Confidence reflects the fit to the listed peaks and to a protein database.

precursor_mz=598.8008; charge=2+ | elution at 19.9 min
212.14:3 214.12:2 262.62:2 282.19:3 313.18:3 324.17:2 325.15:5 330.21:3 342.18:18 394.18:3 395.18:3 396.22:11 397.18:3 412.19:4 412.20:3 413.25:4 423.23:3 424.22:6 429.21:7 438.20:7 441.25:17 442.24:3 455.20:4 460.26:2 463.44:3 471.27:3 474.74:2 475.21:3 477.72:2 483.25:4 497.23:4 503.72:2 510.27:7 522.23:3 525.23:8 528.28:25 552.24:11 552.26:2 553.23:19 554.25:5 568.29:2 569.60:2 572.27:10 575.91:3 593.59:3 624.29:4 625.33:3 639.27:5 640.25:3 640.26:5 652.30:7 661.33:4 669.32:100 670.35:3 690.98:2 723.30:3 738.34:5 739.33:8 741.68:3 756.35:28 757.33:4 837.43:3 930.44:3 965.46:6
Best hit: GGVQVSPPNENV [near certain, 99%]
Mods: none | Theoretical neutral mass: 1195.5833 Da | Mass error: +3.1 ppm | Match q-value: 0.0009 | Measured neutral mass: 1195.587 Da | Residues whose order the peaks leave open: G1-V3, N9-E10, N11-V12
Interpreted peaks: 669.32 [y6] | 756.35 [y7] | 528.28 [b6] | 342.18 [b4] | 441.25 [b5] | 552.24 [internal PPNEN] | 572.27 [y5] | 739.33 [y7-NH3] | 438.20 [internal PPNE] | 652.30 [y6-NH3] | 510.27 [b6-H2O] | 424.22 [b5-NH3] | 965.46 [b10] | 738.34 [y7-H2O] | 554.25 [y5-H2O] | 325.15 [b4-NH3] | 413.25 [a5] | 475.21 [y4] | 423.23 [b5-H2O] | 625.33 [b7] | 214.12 [b3] | 324.17 [b4-H2O]

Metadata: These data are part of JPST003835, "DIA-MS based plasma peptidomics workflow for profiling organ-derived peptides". The sample was prepared from Mus musculus. Sample conditions: material: plasma; extract: endogenous peptide extract. Digestion: none; peptides measured without protease treatment. Acquired on timsTOF HT.